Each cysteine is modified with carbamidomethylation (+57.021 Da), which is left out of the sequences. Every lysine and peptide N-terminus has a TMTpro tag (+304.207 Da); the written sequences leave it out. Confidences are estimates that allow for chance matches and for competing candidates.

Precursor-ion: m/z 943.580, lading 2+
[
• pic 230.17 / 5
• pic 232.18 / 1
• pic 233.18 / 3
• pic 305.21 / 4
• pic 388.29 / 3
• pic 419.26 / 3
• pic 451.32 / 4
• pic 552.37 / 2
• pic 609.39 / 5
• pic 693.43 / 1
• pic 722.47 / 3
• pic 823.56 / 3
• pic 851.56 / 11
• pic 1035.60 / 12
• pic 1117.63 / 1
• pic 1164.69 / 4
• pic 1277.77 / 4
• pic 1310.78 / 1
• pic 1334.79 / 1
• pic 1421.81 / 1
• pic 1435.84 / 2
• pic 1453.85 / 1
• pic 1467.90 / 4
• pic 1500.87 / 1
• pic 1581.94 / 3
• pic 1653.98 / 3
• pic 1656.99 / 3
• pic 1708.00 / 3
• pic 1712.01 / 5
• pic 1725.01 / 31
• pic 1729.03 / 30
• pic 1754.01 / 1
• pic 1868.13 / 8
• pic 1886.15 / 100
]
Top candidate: NKPSELGTK (99%)
Mods: only the fixed ones | Chemical formula: C65[13C]21H147N15[15N]6O24 | Share of listed intensity explained: 60% | Bonds covered: 6 of 8 | Protein: Stress-induced-phosphoprotein 1 (STIP1, A0A9F2R3D1) | Observed mass: 1885.145 Da | Order not fixed by the main ion series: P3-E5
Fragment annotation:
[
• pic 230.17 / 5 = unknown
• pic 232.18 / 1 = unknown
• pic 233.18 / 3 = unknown
• pic 305.21 / 4 = intact tag
• pic 388.29 / 3 = unknown
• pic 419.26 / 3 = b1
• pic 451.32 / 4 = y1
• pic 552.37 / 2 = y2
• pic 609.39 / 5 = y3
• pic 693.43 / 1 = unknown
• pic 722.47 / 3 = y4
• pic 823.56 / 3 = a2
• pic 851.56 / 11 = b2
• pic 1035.60 / 12 = y7
• pic 1117.63 / 1 = unknown
• pic 1164.69 / 4 = b5
• pic 1277.77 / 4 = b6
• pic 1310.78 / 1 = unknown
• pic 1334.79 / 1 = b7
• pic 1421.81 / 1 = unknown
• pic 1435.84 / 2 = b8
• pic 1453.85 / 1 = unknown
• pic 1467.90 / 4 = y8
• pic 1500.87 / 1 = unknown
• pic 1581.94 / 3 = unknown
• pic 1653.98 / 3 = unknown
• pic 1656.99 / 3 = unknown
• pic 1708.00 / 3 = unknown
• pic 1712.01 / 5 = unknown
• pic 1725.01 / 31 = unknown
• pic 1729.03 / 30 = unknown
• pic 1754.01 / 1 = unknown
• pic 1868.13 / 8 = unknown
• pic 1886.15 / 100 = prec
]

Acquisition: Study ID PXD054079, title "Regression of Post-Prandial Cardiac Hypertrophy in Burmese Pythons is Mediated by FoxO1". This sample is of Python bivittatus origin. Conditions of this sample: material: heart ventricle tissue; mixed: pooled feeding timepoints (TMT multiplex). Proteins were cut into peptides with trypsin. What were the spectra measured on? Q Exactive HF-X. Fragment m/z values are singly charged equivalents where a charge could be assigned, and as recorded otherwise.